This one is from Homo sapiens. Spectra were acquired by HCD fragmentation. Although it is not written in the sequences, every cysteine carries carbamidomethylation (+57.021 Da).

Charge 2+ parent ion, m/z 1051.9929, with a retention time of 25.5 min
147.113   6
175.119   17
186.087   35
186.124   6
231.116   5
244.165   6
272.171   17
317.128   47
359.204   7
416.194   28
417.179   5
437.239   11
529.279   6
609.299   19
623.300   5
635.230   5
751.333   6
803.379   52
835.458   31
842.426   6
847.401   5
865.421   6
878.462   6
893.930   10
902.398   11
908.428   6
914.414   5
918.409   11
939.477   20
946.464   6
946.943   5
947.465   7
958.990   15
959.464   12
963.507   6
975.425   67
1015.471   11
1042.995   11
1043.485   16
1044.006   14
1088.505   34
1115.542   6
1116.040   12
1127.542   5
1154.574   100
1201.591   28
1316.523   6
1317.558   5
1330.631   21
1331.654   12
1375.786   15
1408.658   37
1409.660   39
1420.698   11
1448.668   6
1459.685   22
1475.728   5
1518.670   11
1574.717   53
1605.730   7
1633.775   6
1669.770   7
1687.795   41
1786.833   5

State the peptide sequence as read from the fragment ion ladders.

The neutral mass of the precursor (m/z 1051.9929, 2+) is 2101.971 Da.

Series: y; read from: C-terminus; start: water plus a proton (19.018):
y1 175.119: +156.101 = R
y2 272.171: +97.052 = P
y3 359.204: +87.033 = S
y5 609.299: +250.095 = a gap that may be S + Y (this step gives no order)
y7 803.379: +194.080 = a gap that may be G + H (this step gives no order)
y8 918.409: +115.030 = D
y9 975.425: +57.016 = G
y10 1088.505: +113.080 = L/I
y11 1201.591: +113.086 = L/I
y12 1330.631: +129.040 = E
y13 1459.685: +129.054 = E
y14 1574.717: +115.032 = D
y15 1687.795: +113.078 = L/I
The last y ion falls 415.18 short of MH+, which corresponds to an open gap

b series | from N-terminus | start H+ (1.007):
b2 186.087: +185.080 = a gap that may be A + N, or G + Q (this step gives no order)
b3 317.128: +131.041 = M
b4 416.194: +99.066 = V
b5 529.279: +113.085 = L/I
b? 902.398: +373.119 = an open gap
b? 1015.471: +113.073 = L/I

From these steps alone: <185.080>MVLDEELLGD<194.080><250.095>SPR. L = Leu or Ile.

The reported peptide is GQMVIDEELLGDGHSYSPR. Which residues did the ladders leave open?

185.080: GQ, 185.080 by calculation
194.080: GH, 194.080 by calculation
250.095: SY, 250.095 by calculation
Total: 2101.974 Da calculated, 2101.971 Da from the precursor.

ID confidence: 0.99
Interpreted peaks:
175.12	y1
186.09	b2
231.12	int(MV)
272.17	y2
317.13	b3
359.20	y3
416.19	b4
529.28	b5
609.30	y5
803.38	y7
893.93	y16(2+)
902.40	b8
918.41	y8
959.46	y17(2+)
975.43	y9
1015.47	b9
1043.00	p-H2O(2+)
1043.49	p-NH3(2+)
1088.51	y10
1201.59	y11
1330.63	y12
1459.69	y13
1574.72	y14
1669.77	y15-H2O
1687.80	y15
1786.83	y16